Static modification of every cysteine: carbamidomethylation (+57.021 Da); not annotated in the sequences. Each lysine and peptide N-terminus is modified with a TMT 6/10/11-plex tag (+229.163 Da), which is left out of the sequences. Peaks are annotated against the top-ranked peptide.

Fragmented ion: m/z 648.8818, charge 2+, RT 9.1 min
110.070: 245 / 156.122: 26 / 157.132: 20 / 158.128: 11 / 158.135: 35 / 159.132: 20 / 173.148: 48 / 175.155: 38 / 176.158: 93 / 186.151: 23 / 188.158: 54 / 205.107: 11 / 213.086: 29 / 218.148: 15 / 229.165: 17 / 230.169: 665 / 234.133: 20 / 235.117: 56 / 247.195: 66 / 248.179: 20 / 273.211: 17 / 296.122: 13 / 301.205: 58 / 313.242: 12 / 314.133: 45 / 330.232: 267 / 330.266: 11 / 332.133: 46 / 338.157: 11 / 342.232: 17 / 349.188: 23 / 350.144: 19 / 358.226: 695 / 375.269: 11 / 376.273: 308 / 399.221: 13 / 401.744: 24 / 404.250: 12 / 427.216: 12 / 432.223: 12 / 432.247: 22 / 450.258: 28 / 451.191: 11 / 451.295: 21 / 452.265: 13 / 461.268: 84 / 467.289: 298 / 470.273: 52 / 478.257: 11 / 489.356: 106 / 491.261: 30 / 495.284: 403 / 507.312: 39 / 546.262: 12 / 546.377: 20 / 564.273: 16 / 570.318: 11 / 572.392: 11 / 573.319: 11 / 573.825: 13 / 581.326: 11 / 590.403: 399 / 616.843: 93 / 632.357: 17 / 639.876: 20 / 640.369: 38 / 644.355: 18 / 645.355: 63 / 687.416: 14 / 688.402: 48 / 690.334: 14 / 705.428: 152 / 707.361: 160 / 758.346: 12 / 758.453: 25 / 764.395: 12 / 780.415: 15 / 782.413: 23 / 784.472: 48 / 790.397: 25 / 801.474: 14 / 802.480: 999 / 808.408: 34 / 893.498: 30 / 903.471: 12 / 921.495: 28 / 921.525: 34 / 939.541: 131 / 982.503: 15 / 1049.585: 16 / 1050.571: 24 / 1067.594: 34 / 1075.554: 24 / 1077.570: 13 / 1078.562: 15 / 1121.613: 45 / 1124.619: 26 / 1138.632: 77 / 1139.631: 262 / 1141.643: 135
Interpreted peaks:
imm. H: 110.070
PD internal: 213.086
whole tag: 230.169
HP internal: 235.117
PDT-H2O internal: 296.122
PDT internal: 314.133
a1: 330.232
HPD internal: 350.144
b1: 358.226
y1: 376.273
y5++: 401.744
PDTL internal: 427.216
HPDT internal: 451.191
y6-H2O++: 461.268
a2: 467.289
y6++: 470.273
b2-NH3: 478.257
y2: 489.356
b2: 495.284
y3-H2O: 572.392
y3: 590.403
p-H2O++: 639.876
p-NH3++: 640.369
y4-H2O: 687.416
y4-NH3: 688.402
b4-NH3: 690.334
y4: 705.428
b4: 707.361
a5: 780.415
y5-H2O: 784.472
b5-H2O: 790.397
y5: 802.480
b5: 808.408
a6: 893.498
b6: 921.495
y6-H2O: 921.525
y6: 939.541
Candidate: QHPDTLK
Chance of being right: 50%
Alternative assignments: QHPDTIK (50%)

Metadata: They suggest casein labelled with tandem mass tags (TMT) and measured in four runs, possibly as a method or standard test. Protease for the digest: trypsin. For these spectra the fragmentation method was HCD.